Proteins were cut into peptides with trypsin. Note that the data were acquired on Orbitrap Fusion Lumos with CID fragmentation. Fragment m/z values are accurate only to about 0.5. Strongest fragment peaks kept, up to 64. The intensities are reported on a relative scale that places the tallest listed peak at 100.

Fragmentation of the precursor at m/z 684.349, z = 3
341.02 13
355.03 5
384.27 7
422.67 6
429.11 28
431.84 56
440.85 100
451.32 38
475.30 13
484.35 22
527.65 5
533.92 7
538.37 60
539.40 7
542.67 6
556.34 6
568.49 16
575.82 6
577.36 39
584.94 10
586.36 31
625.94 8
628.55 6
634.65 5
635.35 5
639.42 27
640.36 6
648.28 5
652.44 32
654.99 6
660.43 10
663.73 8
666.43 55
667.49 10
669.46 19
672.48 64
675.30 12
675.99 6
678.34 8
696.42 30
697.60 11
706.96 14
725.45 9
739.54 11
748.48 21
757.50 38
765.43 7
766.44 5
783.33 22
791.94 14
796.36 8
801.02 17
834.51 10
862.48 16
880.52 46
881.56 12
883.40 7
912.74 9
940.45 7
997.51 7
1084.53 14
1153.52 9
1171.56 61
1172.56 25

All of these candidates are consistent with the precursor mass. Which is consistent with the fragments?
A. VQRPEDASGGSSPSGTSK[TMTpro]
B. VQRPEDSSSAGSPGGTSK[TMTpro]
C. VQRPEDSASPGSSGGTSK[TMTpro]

(A)
The number of matched b and y ions is 30 for A, 13 for B and 16 for C.

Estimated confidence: 0.99
Interpreted peaks: 384.27: b3; 440.85: y6^2+; 451.32: y1; 484.35: y7^2+; 533.92: b11-18^2+; 538.37: y2; 539.40: y2 isotope; 542.67: b11^2+; 556.34: y9^2+; 575.82: y10-18^2+; 577.36: b12-18^2+; 584.94: y10^2+; 586.36: b12^2+; 625.94: b13-18^2+; 628.55: y11^2+; 639.42: y3; 640.36: y3 isotope; 654.99: y12-18^2+; 669.46: b14-18^2+; 696.42: y4; 697.60: y4 isotope; 706.96: b15^2+; 725.45: b6; 748.48: b16-18^2+; 757.50: b16^2+; 765.43: y5-18; 783.33: y5; 791.94: b17-18^2+; 796.36: b7; 801.02: b17^2+; 834.51: y15^2+; 862.48: y6-18; 880.52: y6; 881.56: y6 isotope; 883.40: b8; 912.74: y16^2+; 940.45: b9; 997.51: b10; 1084.53: b11; 1153.52: b12-18; 1171.56: b12; 1172.56: b12 isotope